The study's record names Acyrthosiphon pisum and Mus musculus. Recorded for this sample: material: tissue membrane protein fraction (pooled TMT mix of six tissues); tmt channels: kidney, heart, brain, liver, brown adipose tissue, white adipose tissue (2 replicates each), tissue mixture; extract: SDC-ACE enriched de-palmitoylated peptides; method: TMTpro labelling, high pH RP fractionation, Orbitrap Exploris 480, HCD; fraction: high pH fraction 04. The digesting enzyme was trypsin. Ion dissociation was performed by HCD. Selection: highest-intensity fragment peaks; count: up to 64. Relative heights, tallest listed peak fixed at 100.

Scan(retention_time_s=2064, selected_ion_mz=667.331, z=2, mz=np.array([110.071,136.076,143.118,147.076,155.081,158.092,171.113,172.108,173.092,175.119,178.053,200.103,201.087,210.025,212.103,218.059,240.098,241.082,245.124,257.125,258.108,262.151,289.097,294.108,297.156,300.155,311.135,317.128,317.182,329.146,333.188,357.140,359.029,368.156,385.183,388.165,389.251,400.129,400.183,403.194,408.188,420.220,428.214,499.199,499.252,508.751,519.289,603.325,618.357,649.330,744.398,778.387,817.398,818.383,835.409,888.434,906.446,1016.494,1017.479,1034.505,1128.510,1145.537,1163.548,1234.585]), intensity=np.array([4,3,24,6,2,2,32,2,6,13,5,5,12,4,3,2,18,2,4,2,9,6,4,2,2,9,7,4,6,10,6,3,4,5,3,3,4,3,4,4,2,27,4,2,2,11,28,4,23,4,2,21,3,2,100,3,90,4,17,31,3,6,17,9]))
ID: VAEQAGC(cam)VVSASR
Certainty: 99%
PTMs: carbamidomethylation on C7
Share of listed intensity explained: 88%
Source protein: Peroxisomal leader peptide-processing protease (Tysnd1, Q9DBA6)
Protein positions: 11-23
Observed mass: 1332.647 Da
Peak labels: {"143.12": "a2", "158.09": "y1-NH3", "171.11": "b2", "172.11": "int. QA-CO", "173.09": "int. AE-CO", "175.12": "y1", "200.10": "int. QA", "201.09": "int. AE", "218.06": "int. GC(cam)", "240.10": "int. EQ-H2O", "245.12": "y2-NH3", "257.13": "int. QAG", "258.11": "int. EQ", "262.15": "y2", "289.10": "int. AGC(cam)", "300.16": "b3", "311.14": "int. AEQ-H2O", "317.13": "int. GC(cam)V", "329.15": "int. AEQ", "333.19": "y3", "388.17": "int. AGC(cam)V", "400.18": "int. AEQA", "403.19": "y4-NH3", "420.22": "y4", "428.21": "b4", "499.25": "b5", "508.75": "y10-H2O²⁺", "519.29": "y5", "618.36": "y6", "778.39": "y7", "817.40": "y8-H2O", "818.38": "y8-NH3", "835.41": "y8", "888.43": "y9-H2O", "906.45": "y9", "1016.49": "y10-H2O", "1017.48": "y10-NH3", "1034.51": "y10", "1145.54": "y11-H2O", "1163.55": "y11", "1234.59": "y12"}